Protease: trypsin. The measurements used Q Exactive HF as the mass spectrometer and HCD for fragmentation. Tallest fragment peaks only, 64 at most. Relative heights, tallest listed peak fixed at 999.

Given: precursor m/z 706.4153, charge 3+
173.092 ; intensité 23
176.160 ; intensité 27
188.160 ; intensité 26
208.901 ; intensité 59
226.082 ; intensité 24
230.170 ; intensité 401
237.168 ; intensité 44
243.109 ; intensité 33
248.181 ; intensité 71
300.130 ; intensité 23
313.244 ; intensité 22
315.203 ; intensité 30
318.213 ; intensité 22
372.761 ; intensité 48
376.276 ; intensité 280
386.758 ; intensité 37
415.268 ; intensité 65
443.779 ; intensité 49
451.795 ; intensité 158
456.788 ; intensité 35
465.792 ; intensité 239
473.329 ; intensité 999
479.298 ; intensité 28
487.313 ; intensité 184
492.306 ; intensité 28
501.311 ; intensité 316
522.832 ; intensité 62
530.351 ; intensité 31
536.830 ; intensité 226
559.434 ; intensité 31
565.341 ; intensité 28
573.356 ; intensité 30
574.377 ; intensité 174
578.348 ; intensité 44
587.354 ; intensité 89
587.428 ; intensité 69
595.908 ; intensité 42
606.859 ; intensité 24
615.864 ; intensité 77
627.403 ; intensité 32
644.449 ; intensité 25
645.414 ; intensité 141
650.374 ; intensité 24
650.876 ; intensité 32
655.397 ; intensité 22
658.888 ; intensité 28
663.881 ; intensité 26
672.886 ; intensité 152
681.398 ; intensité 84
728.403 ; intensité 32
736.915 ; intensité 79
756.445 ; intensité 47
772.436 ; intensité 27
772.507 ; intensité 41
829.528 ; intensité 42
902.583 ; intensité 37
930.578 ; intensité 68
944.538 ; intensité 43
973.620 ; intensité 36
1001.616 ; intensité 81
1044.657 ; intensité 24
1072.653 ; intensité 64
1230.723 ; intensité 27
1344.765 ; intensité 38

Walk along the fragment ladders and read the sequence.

The precursor m/z of 706.4153 at charge 3+ translates to a neutral mass of 2116.224 Da.

Take water plus a proton (19.018) as the start and read the y series from the C-terminus:
y1 376.276: +357.258 = K(+229.16)
y2 473.329: +97.053 = P
y3 574.377: +101.048 = T
y4 645.414: +71.037 = A
y 944.538: +299.124 = a stretch that the mass alone does not identify
MH+ exceeds the last y ion by 1172.69, corresponding to a stretch that the mass alone does not identify

We read the b series from the N-terminus, starting from a proton (1.007):
b1 587.428: +586.421 = K(+229.16) with the terminal +229.16
b2 644.449: +57.021 = G
b3 772.507: +128.058 = Q
b4 829.528: +57.021 = G
b5 930.578: +101.050 = T
b6 1001.616: +71.038 = A
b7 1072.653: +71.037 = A
b9 1230.723: +158.070 = a mass that would fit A + S, or G + T
b10 1344.765: +114.042 = N

Across the two ladders, b 1072.653 to the complement of y 944.538: 101.05 = T
Across the two ladders, b 1230.723 to the complement of y 944.538: 57.02 = G
Across the two ladders, b 1344.765 to the complement of y 645.414: 128.06 = Q

The matched sequence, (+229.16)-K(+229.16)GQGTAATGNQATPK(+229.16), has a theoretical mass of 2116.221 Da.

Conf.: 99%
Labelled peaks: {"internal TA": 173.092, "whole tag": 230.170, "y(2)++": 237.168, "internal NQ": 243.109, "internal GNQ": 300.130, "y(1)": 376.276, "b(3)++": 386.758, "b(4)++": 415.268, "b(5)-H2O++": 456.788, "b(5)++": 465.792, "y(2)": 473.329, "b(6)-H2O++": 492.306, "b(6)++": 501.311, "b(7)++": 536.830, "a(1)": 559.434, "y(3)": 574.377, "b(8)-H2O++": 578.348, "b(8)++": 587.354, "b(1)": 587.428, "b(9)-H2O++": 606.859, "b(9)++": 615.864, "y(4)-H2O": 627.403, "b(2)": 644.449, "y(4)": 645.414, "b(10)-H2O++": 663.881, "b(10)++": 672.886, "b(11)-NH3++": 728.403, "b(11)++": 736.915, "y(5)-NH3": 756.445, "b(12)++": 772.436, "b(3)": 772.507, "b(4)": 829.528, "a(5)": 902.583, "b(5)": 930.578, "y(7)": 944.538, "a(6)": 973.620, "b(6)": 1001.616, "a(7)": 1044.657, "b(7)": 1072.653, "b(9)": 1230.723, "b(10)": 1344.765}